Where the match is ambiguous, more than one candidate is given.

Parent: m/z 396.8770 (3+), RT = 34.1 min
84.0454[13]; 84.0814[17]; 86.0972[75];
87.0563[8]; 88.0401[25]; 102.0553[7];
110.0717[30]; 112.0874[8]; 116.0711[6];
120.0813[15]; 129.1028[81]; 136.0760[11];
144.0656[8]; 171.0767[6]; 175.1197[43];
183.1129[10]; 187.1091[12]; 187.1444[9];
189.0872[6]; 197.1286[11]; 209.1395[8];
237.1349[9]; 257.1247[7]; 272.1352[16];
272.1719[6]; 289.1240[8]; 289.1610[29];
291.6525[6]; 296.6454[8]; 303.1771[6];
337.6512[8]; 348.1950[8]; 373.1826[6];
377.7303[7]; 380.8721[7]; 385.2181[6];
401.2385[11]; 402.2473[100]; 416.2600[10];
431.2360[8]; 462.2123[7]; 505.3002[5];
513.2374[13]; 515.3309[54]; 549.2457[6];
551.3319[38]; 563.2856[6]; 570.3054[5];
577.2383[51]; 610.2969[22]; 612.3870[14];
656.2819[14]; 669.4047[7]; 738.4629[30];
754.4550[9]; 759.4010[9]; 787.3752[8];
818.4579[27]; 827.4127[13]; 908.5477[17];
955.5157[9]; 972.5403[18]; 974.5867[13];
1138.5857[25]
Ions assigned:
- y1 +R, 175.1197
- y2 +N, 289.1610
- y3 +I, 402.2473
- y4 +L, 515.3309
- y5 +P, 612.3870
- y6 +G, 669.4047
- y8 +RM(ox), 972.5403
- b3 +DTR, 373.1826
- b5 +M(ox)G, 577.2383
- b5(2+), 289.1240
- b6(2+) +P, 337.6512
- b7 +L, 787.3752
- y2-17, 272.1352
- y3-17, 385.2181
- y8-64, 908.5477
- y8-17, 955.5157
- b6-64, 610.2969
- b6-18, 656.2819
- a1, 88.0401
- a2, 189.0872
- a5, 549.2457
- internal-TRM(ox)G, 462.2123
- Imm-L/I, 86.0972
- Imm-N, 87.0563
- Imm-R-17, 112.0874
Plausible peptides:
  DTRM(ox)GPLINR (almost certain, 99%)
Mods: oxidation on M4; Calculated mass: 1187.6081 Da; Precursor mass error: +0.9 ppm; Bonds covered: 8 of 9; Source protein: 4-trimethylaminobutyraldehyde dehydrogenase (ALDH9A1, P49189); Species: Homo sapiens; Neutral mass: 1187.609 Da; Order not shown by the fragments: D1-T2

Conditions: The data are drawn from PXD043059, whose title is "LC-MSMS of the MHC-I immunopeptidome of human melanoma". Species of origin: Homo sapiens. Sample details: extract: MHC class I immunoprecipitated peptides. Enzyme field: none; sample not digested. Instrument for these spectra: orbitrap.